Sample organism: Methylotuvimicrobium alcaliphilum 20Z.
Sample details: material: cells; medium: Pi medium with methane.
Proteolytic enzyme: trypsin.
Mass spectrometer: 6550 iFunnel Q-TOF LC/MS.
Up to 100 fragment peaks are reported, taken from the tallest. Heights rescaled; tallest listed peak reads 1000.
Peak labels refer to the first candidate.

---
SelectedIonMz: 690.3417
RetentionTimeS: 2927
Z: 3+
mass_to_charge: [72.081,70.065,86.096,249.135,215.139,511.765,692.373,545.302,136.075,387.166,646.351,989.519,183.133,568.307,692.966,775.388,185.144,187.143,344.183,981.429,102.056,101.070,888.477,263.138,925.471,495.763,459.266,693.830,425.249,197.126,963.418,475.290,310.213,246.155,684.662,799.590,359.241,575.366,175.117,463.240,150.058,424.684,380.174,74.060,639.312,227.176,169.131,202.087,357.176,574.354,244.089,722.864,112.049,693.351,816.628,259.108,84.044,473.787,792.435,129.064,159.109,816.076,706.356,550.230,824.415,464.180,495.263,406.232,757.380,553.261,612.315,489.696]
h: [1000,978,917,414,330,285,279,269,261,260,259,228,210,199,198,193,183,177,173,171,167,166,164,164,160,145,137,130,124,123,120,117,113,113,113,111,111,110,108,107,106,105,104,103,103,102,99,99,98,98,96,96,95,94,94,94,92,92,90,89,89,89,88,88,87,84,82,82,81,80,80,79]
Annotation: 175.12 is y(1); 246.16 is y(2); 359.24 is y(3); 545.30 is y(5); 646.35 is y(6); 775.39 is y(7); 888.48 is y(8); 989.52 is y(9); 495.26 is y(9)^2+; 981.43 is b(8); 757.38 is y(7)-H2O; 824.42 is y(15)-NH3^2+; 259.11 is b(2)-H2O; 387.17 is b(3)-H2O; 550.23 is b(4)-H2O; 963.42 is b(8)-H2O; 102.06 is a(1); 684.66 is p-NH3^3+; 344.18 is TLE internal; 357.18 is DQL internal; 72.08 is V immonium; 74.06 is T immonium; 84.04 is E-H2O immonium; 86.10 is L/I immonium; 101.07 is Q immonium; 136.08 is Y immonium
Possible peptides:
- EFQYGDQLVTLETGEIAR | 0.99
Molecular formula: C91H141N23O32; Monoisotopic mass: 2068.0113 Da; Error: -3.9 ppm; Intensity explained: 44%; Bond coverage: 9 of 17; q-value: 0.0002; From protein: Polyribonucleotide nucleotidyltransferase (pnp, G4T3D9); Taxon: Methylotuvimicrobium alcaliphilum; Order taken from the database: E1-L8, G14-E15